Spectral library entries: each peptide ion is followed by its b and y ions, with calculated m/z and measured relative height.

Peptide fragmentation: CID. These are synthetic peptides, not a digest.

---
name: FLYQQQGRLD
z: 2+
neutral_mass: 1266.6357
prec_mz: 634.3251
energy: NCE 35
ions:
  - [247.129, 12, "y_2"]
  - [261.160, 25, "b_2"]
  - [358.688, 1, "y_6(2+)"]
  - [403.230, 15, "y_3"]
  - [422.717, 3, "y_7(2+)"]
  - [424.223, 16, "b_3"]
  - [460.251, 61, "y_4"]
  - [504.249, 100, "y_8(2+)"]
  - [511.264, 47, "b_8(2+)"]
  - [552.282, 18, "b_4"]
  - [560.791, 11, "y_9(2+)"]
  - [567.806, 67, "b_9(2+)"]
  - [588.310, 37, "y_5"]
  - [680.340, 18, "b_5"]
  - [716.369, 43, "y_6"]
  - [808.399, 22, "b_6"]
  - [844.427, 42, "y_7"]
  - [865.420, 7, "b_7"]
  - [1007.490, 69, "y_8"]
  - [1021.521, 34, "b_8"]
  - [1120.575, 25, "y_9"]

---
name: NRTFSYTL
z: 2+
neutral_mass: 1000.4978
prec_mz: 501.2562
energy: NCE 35
ions:
  - [233.150, 32, "y_2"]
  - [271.151, 7, "b_2"]
  - [372.199, 3, "b_3"]
  - [385.185, 2, "b_6(2+)"]
  - [396.213, 9, "y_3"]
  - [435.709, 100, "b_7(2+)"]
  - [444.235, 3, "y_7(2+)"]
  - [483.245, 47, "y_4"]
  - [519.267, 15, "b_4"]
  - [606.299, 15, "b_5"]
  - [630.313, 2, "y_5"]
  - [731.361, 9, "y_6"]
  - [769.363, 57, "b_6"]
  - [870.410, 56, "b_7"]

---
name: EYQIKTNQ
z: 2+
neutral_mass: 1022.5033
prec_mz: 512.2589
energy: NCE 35
ions:
  - [147.076, 1, "y_1"]
  - [261.119, 5, "y_2"]
  - [293.113, 5, "b_2"]
  - [362.167, 12, "y_3"]
  - [366.206, 13, "y_6(2+)"]
  - [421.172, 8, "b_3"]
  - [439.224, 11, "b_7(2+)"]
  - [447.738, 11, "y_7(2+)"]
  - [490.262, 100, "y_4"]
  - [534.256, 5, "b_4"]
  - [603.346, 39, "y_5"]
  - [731.405, 15, "y_6"]
  - [763.398, 2, "b_6"]
  - [877.441, 8, "b_7"]

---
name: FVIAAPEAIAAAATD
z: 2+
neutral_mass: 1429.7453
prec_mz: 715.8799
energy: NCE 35
ions:
  - [235.092, 11, "y_2"]
  - [247.144, 11, "b_2"]
  - [306.130, 11, "y_3"]
  - [360.228, 12, "b_3"]
  - [377.167, 9, "y_4"]
  - [431.265, 20, "b_4"]
  - [448.204, 11, "y_5"]
  - [502.302, 71, "b_5"]
  - [519.241, 63, "y_6"]
  - [599.355, 54, "b_6"]
  - [632.325, 16, "y_7"]
  - [703.362, 5, "y_8"]
  - [728.398, 4, "b_7"]
  - [799.435, 20, "b_8"]
  - [832.405, 4, "y_9"]
  - [912.519, 98, "b_9"]
  - [929.457, 100, "y_10"]
  - [983.556, 27, "b_10"]
  - [1000.495, 23, "y_11"]
  - [1054.593, 32, "b_11"]
  - [1071.532, 14, "y_12"]
  - [1125.630, 30, "b_12"]
  - [1184.616, 7, "y_13"]
  - [1196.667, 34, "b_13"]

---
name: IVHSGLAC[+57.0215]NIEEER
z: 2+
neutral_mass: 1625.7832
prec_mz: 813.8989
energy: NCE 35
ions:
  - [304.162, 4, "y_2"]
  - [350.219, 9, "b_3"]
  - [433.204, 4, "y_3"]
  - [437.251, 4, "b_4"]
  - [476.737, 2, "b_9(2+)"]
  - [494.272, 3, "b_5"]
  - [562.247, 7, "y_4"]
  - [607.356, 10, "b_6"]
  - [639.293, 1, "y_11(2+)"]
  - [675.331, 3, "y_5"]
  - [678.393, 9, "b_7"]
  - [707.823, 100, "y_12(2+)"]
  - [757.357, 8, "y_13(2+)"]
  - [789.374, 6, "y_6"]
  - [838.424, 3, "b_8"]
  - [949.404, 19, "y_7"]
  - [952.467, 2, "b_9"]
  - [1020.441, 30, "y_8"]
  - [1065.551, 5, "b_10"]
  - [1133.526, 8, "y_9"]
  - [1190.547, 26, "y_10"]
  - [1194.594, 4, "b_11"]
  - [1277.579, 31, "y_11"]
  - [1323.636, 4, "b_12"]
  - [1414.638, 3, "y_12"]
  - [1452.679, 3, "b_13"]

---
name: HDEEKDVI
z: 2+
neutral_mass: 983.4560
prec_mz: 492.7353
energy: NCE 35
ions:
  - [231.170, 4, "y_2"]
  - [253.093, 7, "b_2"]
  - [320.140, 2, "b_5(2+)"]
  - [377.654, 14, "b_6(2+)"]
  - [382.136, 4, "b_3"]
  - [427.188, 100, "b_7(2+)"]
  - [474.292, 6, "y_4"]
  - [511.178, 7, "b_4"]
  - [603.335, 2, "y_5"]
  - [639.273, 12, "b_5"]
  - [732.377, 5, "y_6"]
  - [754.300, 5, "b_6"]
  - [847.404, 10, "y_7"]
  - [853.369, 5, "b_7"]

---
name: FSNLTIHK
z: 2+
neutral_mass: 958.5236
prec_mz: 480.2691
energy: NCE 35
ions:
  - [147.113, 10, "y_1"]
  - [235.108, 32, "b_2"]
  - [284.172, 19, "y_2"]
  - [349.151, 19, "b_3"]
  - [363.219, 35, "y_6(2+)"]
  - [397.256, 23, "y_3"]
  - [406.735, 49, "y_7(2+)"]
  - [462.235, 62, "b_4"]
  - [498.303, 73, "y_4"]
  - [563.282, 7, "b_5"]
  - [611.388, 40, "y_5"]
  - [676.366, 6, "b_6"]
  - [725.430, 100, "y_6"]
  - [812.462, 32, "y_7"]
  - [813.425, 60, "b_7"]

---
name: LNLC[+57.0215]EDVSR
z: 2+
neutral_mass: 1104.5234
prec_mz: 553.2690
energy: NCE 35
ions:
  - [175.119, 2, "y_1"]
  - [228.134, 48, "b_2"]
  - [262.151, 20, "y_2"]
  - [341.218, 23, "b_3"]
  - [361.219, 12, "y_3"]
  - [383.163, 1, "y_6(2+)"]
  - [439.705, 35, "y_7(2+)"]
  - [476.246, 19, "y_4"]
  - [496.727, 16, "y_8(2+)"]
  - [501.249, 11, "b_4"]
  - [605.289, 45, "y_5"]
  - [630.292, 4, "b_5"]
  - [745.319, 6, "b_6"]
  - [765.320, 85, "y_6"]
  - [844.387, 6, "b_7"]
  - [878.404, 100, "y_7"]
  - [931.419, 2, "b_8"]
  - [992.447, 6, "y_8"]

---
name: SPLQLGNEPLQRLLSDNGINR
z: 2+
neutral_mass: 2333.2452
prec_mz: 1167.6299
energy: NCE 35
ions:
  - [426.235, 3, "b_4"]
  - [459.267, 9, "y_4"]
  - [539.319, 4, "b_5"]
  - [573.310, 100, "y_5"]
  - [688.337, 4, "y_6"]
  - [710.383, 1, "b_7"]
  - [748.421, 11, "y_13(2+)"]
  - [775.369, 7, "y_7"]
  - [812.942, 2, "y_14(2+)"]
  - [823.965, 2, "b_15(2+)"]
  - [839.426, 7, "b_8"]
  - [881.478, 1, "b_16(2+)"]
  - [888.453, 6, "y_8"]
  - [898.474, 5, "y_16(2+)"]
  - [955.016, 4, "y_17(2+)"]
  - [967.010, 1, "b_18(2+)"]
  - [1001.537, 12, "y_9"]
  - [1019.045, 12, "y_18(2+)"]
  - [1049.563, 1, "b_10"]
  - [1075.587, 31, "y_19(2+)"]
  - [1080.574, 2, "b_20(2+)"]
  - [1124.114, 2, "y_20(2+)"]
  - [1333.722, 5, "b_12"]
  - [1446.806, 3, "b_13"]
  - [1495.834, 12, "y_13"]
  - [1559.890, 5, "b_14"]
  - [1646.922, 3, "b_15"]
  - [1761.949, 84, "b_16"]
  - [1875.992, 2, "b_17"]

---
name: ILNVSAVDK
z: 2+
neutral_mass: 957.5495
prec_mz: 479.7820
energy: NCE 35
ions:
  - [227.175, 27, "b_2"]
  - [262.140, 3, "y_2"]
  - [341.218, 10, "b_3"]
  - [361.208, 2, "y_3"]
  - [366.698, 2, "y_7(2+)"]
  - [423.240, 3, "y_8(2+)"]
  - [432.245, 5, "y_4"]
  - [440.287, 10, "b_4"]
  - [519.277, 24, "y_5"]
  - [527.319, 1, "b_5"]
  - [618.346, 14, "y_6"]
  - [697.424, 1, "b_7"]
  - [732.389, 100, "y_7"]
  - [812.451, 1, "b_8"]
  - [845.473, 7, "y_8"]

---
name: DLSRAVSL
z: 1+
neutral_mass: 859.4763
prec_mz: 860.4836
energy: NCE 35
ions:
  - [472.251, 8, "b_4"]
  - [543.289, 3, "b_5"]
  - [545.341, 3, "y_5"]
  - [632.373, 11, "y_6"]
  - [642.357, 6, "b_6"]
  - [729.389, 12, "b_7"]
  - [745.457, 100, "y_7"]

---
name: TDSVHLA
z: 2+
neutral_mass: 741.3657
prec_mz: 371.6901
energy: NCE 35
ions:
  - [203.139, 3, "y_2"]
  - [217.082, 49, "b_2"]
  - [304.114, 4, "b_3"]
  - [327.166, 9, "b_6(2+)"]
  - [340.198, 8, "y_3"]
  - [439.266, 8, "y_4"]
  - [526.298, 100, "y_5"]
  - [540.241, 4, "b_5"]
  - [641.325, 7, "y_6"]
  - [653.325, 1, "b_6"]

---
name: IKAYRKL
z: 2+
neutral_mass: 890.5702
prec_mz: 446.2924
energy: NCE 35
ions:
  - [242.186, 14, "b_2"]
  - [313.223, 3, "b_3"]
  - [380.745, 19, "b_6(2+)"]
  - [389.750, 55, "y_6(2+)"]
  - [416.298, 2, "y_3"]
  - [579.361, 13, "y_4"]
  - [632.388, 1, "b_5"]
  - [650.398, 100, "y_5"]
  - [778.493, 3, "y_6"]

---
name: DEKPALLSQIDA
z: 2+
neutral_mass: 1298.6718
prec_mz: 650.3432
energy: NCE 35
ions:
  - [205.082, 5, "y_2"]
  - [245.077, 3, "b_2"]
  - [318.166, 9, "y_3"]
  - [373.172, 7, "b_3"]
  - [384.219, 1, "b_7(2+)"]
  - [427.735, 3, "b_8(2+)"]
  - [446.225, 7, "y_4"]
  - [470.225, 1, "b_4"]
  - [491.764, 10, "b_9(2+)"]
  - [528.308, 6, "y_10(2+)"]
  - [533.257, 57, "y_5"]
  - [541.262, 12, "b_5"]
  - [548.306, 18, "b_10(2+)"]
  - [592.830, 2, "y_11(2+)"]
  - [605.819, 42, "b_11(2+)"]
  - [654.346, 5, "b_6"]
  - [759.425, 8, "y_7"]
  - [767.430, 100, "b_7"]
  - [854.462, 15, "b_8"]
  - [927.515, 39, "y_9"]
  - [982.520, 27, "b_9"]
  - [1055.609, 8, "y_10"]
  - [1095.604, 28, "b_10"]